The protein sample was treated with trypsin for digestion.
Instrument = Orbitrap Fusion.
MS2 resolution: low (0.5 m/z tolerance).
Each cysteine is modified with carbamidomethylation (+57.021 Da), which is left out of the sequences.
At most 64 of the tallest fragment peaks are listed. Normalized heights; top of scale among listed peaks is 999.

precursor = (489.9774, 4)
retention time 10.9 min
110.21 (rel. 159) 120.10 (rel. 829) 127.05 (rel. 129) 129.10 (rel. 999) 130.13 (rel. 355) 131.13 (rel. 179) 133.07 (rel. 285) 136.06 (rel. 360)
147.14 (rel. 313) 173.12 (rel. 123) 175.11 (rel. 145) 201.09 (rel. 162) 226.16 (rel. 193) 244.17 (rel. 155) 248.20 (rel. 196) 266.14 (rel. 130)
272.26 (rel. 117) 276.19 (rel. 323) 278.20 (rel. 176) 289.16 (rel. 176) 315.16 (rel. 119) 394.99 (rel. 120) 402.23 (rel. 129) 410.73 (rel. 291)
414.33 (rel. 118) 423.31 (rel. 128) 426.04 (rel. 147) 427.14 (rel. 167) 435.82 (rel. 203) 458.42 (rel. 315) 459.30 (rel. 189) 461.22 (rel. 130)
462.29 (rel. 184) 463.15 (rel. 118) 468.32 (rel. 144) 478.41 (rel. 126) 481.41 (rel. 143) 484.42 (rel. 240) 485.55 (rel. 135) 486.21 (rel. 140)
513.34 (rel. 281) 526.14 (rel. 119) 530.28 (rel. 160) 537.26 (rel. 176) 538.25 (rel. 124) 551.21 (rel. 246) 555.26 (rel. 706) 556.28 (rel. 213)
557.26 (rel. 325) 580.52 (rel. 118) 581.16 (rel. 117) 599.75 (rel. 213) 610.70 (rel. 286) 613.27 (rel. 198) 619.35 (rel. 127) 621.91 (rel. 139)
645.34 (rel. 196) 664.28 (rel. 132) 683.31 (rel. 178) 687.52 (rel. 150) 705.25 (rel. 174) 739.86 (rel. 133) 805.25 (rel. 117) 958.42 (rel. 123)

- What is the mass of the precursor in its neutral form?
  Taking the proton mass 1.00728 off the m/z and then multiplying by 4 gives 1955.880 Da.

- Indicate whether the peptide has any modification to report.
  Negative.

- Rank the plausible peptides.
  CGAMYHQECHKPPITK [99%]

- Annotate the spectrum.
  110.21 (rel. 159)[imm H] 120.10 (rel. 829)[n/a] 127.05 (rel. 129)[n/a] 129.10 (rel. 999)[y_1-H2O] 130.13 (rel. 355)[n/a] 131.13 (rel. 179)[n/a] 133.07 (rel. 285)[a_1] 136.06 (rel. 360)[imm Y]
147.14 (rel. 313)[y_1] 173.12 (rel. 123)[n/a] 175.11 (rel. 145)[n/a] 201.09 (rel. 162)[n/a] 226.16 (rel. 193)[n/a] 244.17 (rel. 155)[n/a] 248.20 (rel. 196)[y_2] 266.14 (rel. 130)[n/a]
272.26 (rel. 117)[n/a] 276.19 (rel. 323)[n/a] 278.20 (rel. 176)[n/a] 289.16 (rel. 176)[b_3] 315.16 (rel. 119)[n/a] 394.99 (rel. 120)[n/a] 402.23 (rel. 129)[n/a] 410.73 (rel. 291)[n/a]
414.33 (rel. 118)[n/a] 423.31 (rel. 128)[n/a] 426.04 (rel. 147)[n/a] 427.14 (rel. 167)[n/a] 435.82 (rel. 203)[n/a] 458.42 (rel. 315)[y_4] 459.30 (rel. 189)[n/a] 461.22 (rel. 130)[n/a]
462.29 (rel. 184)[n/a] 463.15 (rel. 118)[n/a] 468.32 (rel. 144)[n/a] 478.41 (rel. 126)[n/a] 481.41 (rel. 143)[n/a] 484.42 (rel. 240)[n/a] 485.55 (rel. 135)[n/a] 486.21 (rel. 140)[n/a]
513.34 (rel. 281)[n/a] 526.14 (rel. 119)[n/a] 530.28 (rel. 160)[n/a] 537.26 (rel. 176)[n/a] 538.25 (rel. 124)[n/a] 551.21 (rel. 246)[n/a] 555.26 (rel. 706)[y_5 or y_9^2] 556.28 (rel. 213)[n/a]
557.26 (rel. 325)[y_13^3] 580.52 (rel. 118)[n/a] 581.16 (rel. 117)[n/a] 599.75 (rel. 213)[n/a] 610.70 (rel. 286)[n/a] 613.27 (rel. 198)[n/a] 619.35 (rel. 127)[y_10^2] 621.91 (rel. 139)[n/a]
645.34 (rel. 196)[n/a] 664.28 (rel. 132)[n/a] 683.31 (rel. 178)[y_6] 687.52 (rel. 150)[n/a] 705.25 (rel. 174)[n/a] 739.86 (rel. 133)[n/a] 805.25 (rel. 117)[n/a] 958.42 (rel. 123)[n/a]

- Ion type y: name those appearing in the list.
  y1, y2, y4, y6, y10 and y13.

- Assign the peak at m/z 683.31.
  The ion at m/z 683.31 is y_6, corresponding to the last 6 residues (KPPITK), charge 1+.

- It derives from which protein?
  Integrator complex subunit 12 (IntS12, Q9VBB3, Drosophila melanogaster), residues 151 to 166.